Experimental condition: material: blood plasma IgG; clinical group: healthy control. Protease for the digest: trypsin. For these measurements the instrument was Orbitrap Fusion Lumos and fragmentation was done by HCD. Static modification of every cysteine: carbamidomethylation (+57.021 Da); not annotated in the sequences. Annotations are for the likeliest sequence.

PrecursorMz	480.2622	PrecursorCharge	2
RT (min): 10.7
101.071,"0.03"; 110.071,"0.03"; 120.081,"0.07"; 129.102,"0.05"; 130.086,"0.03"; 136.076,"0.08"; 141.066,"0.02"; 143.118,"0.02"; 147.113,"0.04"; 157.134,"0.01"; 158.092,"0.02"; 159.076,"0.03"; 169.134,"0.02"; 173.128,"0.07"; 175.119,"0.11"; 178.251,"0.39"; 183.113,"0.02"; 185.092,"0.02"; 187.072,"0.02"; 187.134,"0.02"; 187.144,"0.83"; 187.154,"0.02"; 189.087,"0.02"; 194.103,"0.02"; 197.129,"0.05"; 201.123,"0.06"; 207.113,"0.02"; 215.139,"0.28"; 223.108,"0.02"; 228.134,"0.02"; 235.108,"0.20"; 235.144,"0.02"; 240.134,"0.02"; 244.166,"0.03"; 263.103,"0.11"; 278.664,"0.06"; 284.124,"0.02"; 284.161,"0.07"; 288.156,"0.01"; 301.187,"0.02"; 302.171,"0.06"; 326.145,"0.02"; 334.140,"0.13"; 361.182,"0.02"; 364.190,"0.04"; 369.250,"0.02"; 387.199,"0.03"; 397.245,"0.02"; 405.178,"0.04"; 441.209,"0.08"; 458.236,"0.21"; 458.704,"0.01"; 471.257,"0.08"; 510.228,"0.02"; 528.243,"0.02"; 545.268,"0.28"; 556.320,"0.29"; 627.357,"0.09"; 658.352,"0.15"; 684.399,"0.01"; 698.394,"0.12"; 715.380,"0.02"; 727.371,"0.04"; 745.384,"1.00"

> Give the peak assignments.
158.09 -> y1-17; 159.08 -> int(GE-28); 173.13 -> int(LS-28); 175.12 -> y1; 183.11 -> int(LS-18); 185.09 -> int(SP); 187.07 -> int(GE); 187.14 -> a2; 197.13 -> b2-18; 201.12 -> int(LS); 215.14 -> b2; 284.12 -> int(PGE); 284.16 -> b3-18; 288.16 -> int(SLS); 302.17 -> b3; 361.18 -> y3; 364.19 -> y7-18^2+; 397.25 -> b4-18; 441.21 -> y4-17; 458.24 -> y4; 471.26 -> prec-18^2+; 528.24 -> y5-17; 545.27 -> y5; 658.35 -> y6; 727.37 -> y7-18; 745.38 -> y7

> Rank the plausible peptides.
1) TLSLSPGER (99%)

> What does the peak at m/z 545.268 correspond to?
Ion: y5. m/z: 545.268. Corresponds to the last 5 residues (SPGER), charge 1+.

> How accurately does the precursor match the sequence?
By calculation the m/z is 480.2615, which means an error of +1.5 ppm.